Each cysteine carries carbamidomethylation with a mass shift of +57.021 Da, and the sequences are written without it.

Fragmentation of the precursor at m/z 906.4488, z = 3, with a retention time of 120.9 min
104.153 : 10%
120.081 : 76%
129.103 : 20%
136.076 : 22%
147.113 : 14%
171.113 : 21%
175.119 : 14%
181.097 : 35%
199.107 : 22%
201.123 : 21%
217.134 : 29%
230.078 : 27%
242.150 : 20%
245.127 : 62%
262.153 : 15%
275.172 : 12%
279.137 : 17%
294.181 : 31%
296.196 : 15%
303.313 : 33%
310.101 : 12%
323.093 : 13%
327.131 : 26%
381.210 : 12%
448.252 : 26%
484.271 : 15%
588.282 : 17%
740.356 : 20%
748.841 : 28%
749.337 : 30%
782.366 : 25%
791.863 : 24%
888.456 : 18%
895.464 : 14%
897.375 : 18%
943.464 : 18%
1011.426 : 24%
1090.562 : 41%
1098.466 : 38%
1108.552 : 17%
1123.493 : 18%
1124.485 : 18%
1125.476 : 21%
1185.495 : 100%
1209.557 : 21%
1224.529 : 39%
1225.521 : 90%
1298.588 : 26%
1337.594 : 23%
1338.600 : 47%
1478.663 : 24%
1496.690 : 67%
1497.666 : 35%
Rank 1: ISISTSGESVFLPTISSNDDEYLSR
Conf.: very likely, 90%
PTMs: none | Formula: C117H185N29O45 | Calculated mass: 2716.3079 Da
Fragment assignments:
  175.119 y1
  262.153 y2
  782.366 y6
  1011.426 y8
  1098.466 y9
  1185.495 y10
  1298.588 y11
  1496.690 y13
  748.841 y13^2+
  201.123 b2
  1108.552 b11
  245.127 y2-NH3
  1478.663 y13-H2O
  296.196 b3-H2O
  484.271 b5-H2O
  943.464 b10-H2O
  171.113 internal-PT-CO
  181.097 internal-PT-H2O
  199.107 internal-PT
  230.078 internal-ND
  120.081 immonium F
  136.076 immonium Y
  749.337 y13^2+ iso1

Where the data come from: Protein digestion was performed with trypsin. Ion dissociation was performed by HCD.